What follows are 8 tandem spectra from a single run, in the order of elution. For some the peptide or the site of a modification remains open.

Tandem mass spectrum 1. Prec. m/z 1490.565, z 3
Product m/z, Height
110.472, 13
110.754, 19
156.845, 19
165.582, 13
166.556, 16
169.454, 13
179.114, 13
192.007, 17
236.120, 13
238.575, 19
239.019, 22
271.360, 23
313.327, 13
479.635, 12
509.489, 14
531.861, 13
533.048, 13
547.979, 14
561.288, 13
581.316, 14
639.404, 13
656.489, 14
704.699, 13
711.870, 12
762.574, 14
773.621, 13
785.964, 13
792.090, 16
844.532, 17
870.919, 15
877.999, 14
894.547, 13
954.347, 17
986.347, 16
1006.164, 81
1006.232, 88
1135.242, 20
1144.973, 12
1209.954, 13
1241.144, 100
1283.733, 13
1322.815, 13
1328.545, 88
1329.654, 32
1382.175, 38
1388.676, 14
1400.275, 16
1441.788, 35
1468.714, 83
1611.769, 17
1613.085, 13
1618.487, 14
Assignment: no confident match

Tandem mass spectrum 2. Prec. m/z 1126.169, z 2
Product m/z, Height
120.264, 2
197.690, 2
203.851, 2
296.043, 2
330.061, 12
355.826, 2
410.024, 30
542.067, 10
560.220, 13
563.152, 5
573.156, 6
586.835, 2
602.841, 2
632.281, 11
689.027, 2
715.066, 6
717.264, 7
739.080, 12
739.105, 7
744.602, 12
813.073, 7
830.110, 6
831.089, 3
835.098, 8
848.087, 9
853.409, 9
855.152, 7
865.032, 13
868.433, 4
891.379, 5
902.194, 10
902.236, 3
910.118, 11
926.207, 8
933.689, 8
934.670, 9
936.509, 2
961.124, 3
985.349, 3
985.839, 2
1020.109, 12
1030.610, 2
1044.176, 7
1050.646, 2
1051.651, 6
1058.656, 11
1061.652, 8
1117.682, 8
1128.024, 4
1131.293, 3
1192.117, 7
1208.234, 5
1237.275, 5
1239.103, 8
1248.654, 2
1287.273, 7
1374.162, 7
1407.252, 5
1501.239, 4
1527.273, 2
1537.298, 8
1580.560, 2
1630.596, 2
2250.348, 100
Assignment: LKELTPAMPVIFIKAIPVDR
Confidence: 0.55
Ion assignments: 1030.610 b19-NH3++, 1058.656 y9

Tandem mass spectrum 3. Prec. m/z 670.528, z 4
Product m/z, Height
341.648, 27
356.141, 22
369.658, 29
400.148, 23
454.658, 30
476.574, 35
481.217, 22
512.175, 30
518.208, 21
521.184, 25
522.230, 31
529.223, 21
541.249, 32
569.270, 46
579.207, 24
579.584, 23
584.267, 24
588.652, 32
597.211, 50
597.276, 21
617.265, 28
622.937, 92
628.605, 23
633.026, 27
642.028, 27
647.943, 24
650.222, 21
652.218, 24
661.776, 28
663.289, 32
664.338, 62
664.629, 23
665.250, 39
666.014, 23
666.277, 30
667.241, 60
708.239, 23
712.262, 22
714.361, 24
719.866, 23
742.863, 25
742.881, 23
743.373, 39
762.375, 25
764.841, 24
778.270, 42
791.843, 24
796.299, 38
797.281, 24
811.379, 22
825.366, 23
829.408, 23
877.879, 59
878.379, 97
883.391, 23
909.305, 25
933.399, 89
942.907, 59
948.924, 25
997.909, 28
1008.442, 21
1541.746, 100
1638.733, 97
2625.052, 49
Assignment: none found

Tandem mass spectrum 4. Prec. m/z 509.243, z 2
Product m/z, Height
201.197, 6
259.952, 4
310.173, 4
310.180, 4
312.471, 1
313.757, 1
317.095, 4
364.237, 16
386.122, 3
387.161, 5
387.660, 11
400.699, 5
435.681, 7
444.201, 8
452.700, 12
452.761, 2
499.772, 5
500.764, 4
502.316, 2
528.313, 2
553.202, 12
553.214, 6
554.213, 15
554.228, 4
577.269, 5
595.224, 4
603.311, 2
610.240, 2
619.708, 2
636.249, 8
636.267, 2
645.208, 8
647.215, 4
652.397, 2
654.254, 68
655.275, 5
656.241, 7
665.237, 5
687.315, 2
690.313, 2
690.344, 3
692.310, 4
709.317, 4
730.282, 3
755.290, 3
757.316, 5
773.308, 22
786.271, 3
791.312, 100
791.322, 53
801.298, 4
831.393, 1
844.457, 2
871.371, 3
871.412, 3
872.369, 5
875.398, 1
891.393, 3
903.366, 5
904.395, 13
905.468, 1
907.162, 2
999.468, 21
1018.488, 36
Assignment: ILHTY[Phospho]YK
Confidence: 0.95
Chemical formula: C46H69N10O14P
Ion assignments: 310.173 y2, 364.237 b3, 387.161 y5-H2O++, 452.700 y6++, 553.202 y3, 595.224 int(LHTY[Phospho]), 636.249 y4-H2O, 645.208 int(HTY[Phospho]Y), 654.254 y4, 773.308 y5-H2O, 791.312 y5, 871.371 b6, 904.395 y6

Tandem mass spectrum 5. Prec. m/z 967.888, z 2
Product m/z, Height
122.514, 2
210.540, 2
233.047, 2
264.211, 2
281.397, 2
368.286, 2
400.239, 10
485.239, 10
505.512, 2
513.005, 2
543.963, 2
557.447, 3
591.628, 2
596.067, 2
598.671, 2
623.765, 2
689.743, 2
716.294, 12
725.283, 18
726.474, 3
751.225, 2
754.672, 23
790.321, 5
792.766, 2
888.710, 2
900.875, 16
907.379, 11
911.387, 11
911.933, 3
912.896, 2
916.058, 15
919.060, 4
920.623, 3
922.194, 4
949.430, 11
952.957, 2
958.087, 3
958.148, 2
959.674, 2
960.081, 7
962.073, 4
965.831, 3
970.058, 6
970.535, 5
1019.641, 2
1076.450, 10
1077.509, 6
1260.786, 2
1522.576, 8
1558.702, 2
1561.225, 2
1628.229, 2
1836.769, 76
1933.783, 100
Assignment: AAS[Phospho]LDEQQTMFYGS[Phospho]VK
Confidence: 0.25
Ion assignments: 911.387 y7, 1522.576 b13

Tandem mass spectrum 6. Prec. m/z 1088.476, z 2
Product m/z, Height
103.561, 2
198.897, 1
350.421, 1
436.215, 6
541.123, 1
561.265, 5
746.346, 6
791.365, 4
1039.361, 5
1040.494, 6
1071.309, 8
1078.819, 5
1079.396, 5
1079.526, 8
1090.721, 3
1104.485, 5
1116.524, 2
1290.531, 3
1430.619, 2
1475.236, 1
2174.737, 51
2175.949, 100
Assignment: unknown

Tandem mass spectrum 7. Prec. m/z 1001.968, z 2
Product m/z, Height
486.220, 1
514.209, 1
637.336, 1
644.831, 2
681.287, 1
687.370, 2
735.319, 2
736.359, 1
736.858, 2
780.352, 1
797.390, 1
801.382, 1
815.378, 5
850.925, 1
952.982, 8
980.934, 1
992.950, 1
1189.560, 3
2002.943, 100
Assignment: none found

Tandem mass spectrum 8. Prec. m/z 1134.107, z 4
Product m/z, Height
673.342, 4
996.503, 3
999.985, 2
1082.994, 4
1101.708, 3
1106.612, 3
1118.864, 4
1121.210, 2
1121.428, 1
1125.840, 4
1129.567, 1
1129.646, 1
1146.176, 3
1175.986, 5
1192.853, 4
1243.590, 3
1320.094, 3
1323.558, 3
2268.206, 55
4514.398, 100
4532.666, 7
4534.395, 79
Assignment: not identified

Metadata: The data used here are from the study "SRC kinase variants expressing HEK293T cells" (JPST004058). The sample analysed here came from Homo sapiens. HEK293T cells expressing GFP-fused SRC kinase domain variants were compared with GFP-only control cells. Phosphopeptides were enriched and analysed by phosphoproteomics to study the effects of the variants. Sample details: strain: HEK293T; material: cell lysate; extract: TiO2 phosphopeptide enrichment. Digestion: trypsin.